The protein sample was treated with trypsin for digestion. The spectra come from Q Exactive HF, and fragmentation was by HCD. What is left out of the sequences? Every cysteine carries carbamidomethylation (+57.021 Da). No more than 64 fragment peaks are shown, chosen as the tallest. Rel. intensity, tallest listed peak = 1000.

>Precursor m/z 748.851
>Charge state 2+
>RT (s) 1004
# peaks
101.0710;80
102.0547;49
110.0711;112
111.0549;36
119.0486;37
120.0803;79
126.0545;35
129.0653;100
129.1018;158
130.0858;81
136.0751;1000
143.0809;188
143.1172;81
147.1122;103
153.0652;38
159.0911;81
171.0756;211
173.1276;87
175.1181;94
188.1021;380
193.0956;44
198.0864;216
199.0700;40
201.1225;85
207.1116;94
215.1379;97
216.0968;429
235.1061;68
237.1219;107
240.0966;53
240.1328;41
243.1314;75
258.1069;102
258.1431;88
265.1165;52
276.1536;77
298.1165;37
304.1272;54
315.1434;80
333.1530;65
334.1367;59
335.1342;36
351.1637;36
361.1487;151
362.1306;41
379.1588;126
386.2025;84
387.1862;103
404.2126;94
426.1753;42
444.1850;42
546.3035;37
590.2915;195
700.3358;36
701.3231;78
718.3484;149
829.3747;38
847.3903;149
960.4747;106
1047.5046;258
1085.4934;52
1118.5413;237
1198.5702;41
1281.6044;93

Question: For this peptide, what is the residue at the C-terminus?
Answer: The residue is lysine (K).

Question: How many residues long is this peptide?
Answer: The peptide is 12 residues long.

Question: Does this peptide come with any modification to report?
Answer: No, there is none to report.

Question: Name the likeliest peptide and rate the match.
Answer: NTYASLEQWQEK, 0.99

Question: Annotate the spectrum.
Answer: Imm-Q 101.07 | Imm-E 102.05 | y1-H2O 129.10 | y1-NH3 130.09 | Imm-Y 136.08 | y1 147.11 | Imm-W 159.09 | internal-SL-CO 173.13 | a2 188.10 | b2-H2O 198.09 | b2-NH3 199.07 | internal-SL 201.12 | internal-YA-CO 207.11 | internal-LE-CO 215.14 | b2 216.10 | internal-YA 235.11 | internal-TY-CO 237.12 | internal-EQ-H2O 240.10 | internal-LE 243.13 | internal-EQ 258.11 | y2-H2O 258.14 | internal-TY 265.12 | y2 276.15 | internal-QW 315.14 | a3 351.16 | b3-H2O 361.15 | b3-NH3 362.13 | b3 379.16 | y3-H2O 386.20 | y3-NH3 387.19 | y3 404.21 | internal-EQW-H2O 426.18 | internal-EQW 444.19 | y4 590.29 | y5-H2O 700.34 | y5-NH3 701.32 | y5 718.35 | y6-H2O 829.37 | y6 847.39 | y7 960.47 | y8 1047.50 | y9 1118.54 | y10 1281.60

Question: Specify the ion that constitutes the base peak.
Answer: Peak m/z 136.0751 -> Imm-Y: the immonium ion of tyrosine.

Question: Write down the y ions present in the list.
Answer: y1, y2, y3, y4, y5, y6, y7, y8, y9 and y10.

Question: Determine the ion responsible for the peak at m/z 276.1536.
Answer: The ion at m/z 276.1536 is y2, corresponding to the last 2 residues (EK), charge 1+.

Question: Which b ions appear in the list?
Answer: b2 and b3.